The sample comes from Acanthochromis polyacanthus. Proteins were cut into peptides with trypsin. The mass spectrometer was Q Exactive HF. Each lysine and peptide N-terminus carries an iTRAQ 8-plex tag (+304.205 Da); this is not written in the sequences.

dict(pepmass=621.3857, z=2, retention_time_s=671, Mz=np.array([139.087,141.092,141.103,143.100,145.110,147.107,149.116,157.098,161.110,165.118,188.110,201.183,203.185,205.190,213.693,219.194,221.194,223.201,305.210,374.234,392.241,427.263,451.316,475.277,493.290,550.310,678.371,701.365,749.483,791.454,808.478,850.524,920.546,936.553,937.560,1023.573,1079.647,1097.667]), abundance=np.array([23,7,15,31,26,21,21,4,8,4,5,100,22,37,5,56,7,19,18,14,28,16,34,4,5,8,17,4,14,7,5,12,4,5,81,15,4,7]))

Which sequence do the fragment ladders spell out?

For the precursor at m/z 621.3857 in charge state 2+, the neutral mass is 1240.757 Da.

y series, C-terminal residue first, counted from water plus a proton (19.018):
y1 451.316: +432.298 = K(+304.21)
y? 749.483: +298.167 = a gap (residues unknown)
y? 850.524: +101.041 = T
Spacing between the final y ion and MH+: 391.24 = S with the terminal +304.21

From a start of one proton (1.007), the b ions read from the N-terminal end:
b1 392.241: +391.234 = S with the terminal +304.21
b2 493.290: +101.049 = T
b3 550.310: +57.020 = G
b? 678.371: +128.061 = a gap (could be Q, or A + G, in either order)
b? 791.454: +113.083 = L/I
What is left from the last b ion to MH+ less water: 432.30 = K(+304.21)

From these steps alone: STG[128.061]LK. Each L may be isoleucine.

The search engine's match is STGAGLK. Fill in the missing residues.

AG accounts for the 128.061 gap (calc. 128.059).
Its calculated mass is 1240.760 Da, and the precursor gives 1240.757.

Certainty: 0.99
Assignments: 451.316 y1+, 392.241 b1+, 305.210 whole tag, 678.371 b5+, 749.483 y5+, 850.524 y6+, 550.310 b3+, 791.454 b6+, 493.290 b2+, 475.277 b2-H2O+